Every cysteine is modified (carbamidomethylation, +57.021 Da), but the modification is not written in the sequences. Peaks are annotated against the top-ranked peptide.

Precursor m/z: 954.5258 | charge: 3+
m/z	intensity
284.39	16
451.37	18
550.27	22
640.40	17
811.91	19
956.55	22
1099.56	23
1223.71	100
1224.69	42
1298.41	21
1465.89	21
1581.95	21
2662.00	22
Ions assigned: 640.40 is y6, 956.55 is y9, 1223.71 is y12, 1099.56 is b10
Assignment: LFEENPGQIAALIIEPVAANMGVVLPR (60%); or other (40%)

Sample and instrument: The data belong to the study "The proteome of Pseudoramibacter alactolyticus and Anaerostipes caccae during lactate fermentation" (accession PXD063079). The study's record names Anaerostipes caccae and Pseudoramibacter alactolyticus. Experimental condition: material: cells; time: mid-exponential phase. Digestion was done with trypsin. Peptides were fragmented with HCD and the spectra were recorded on Q Exactive.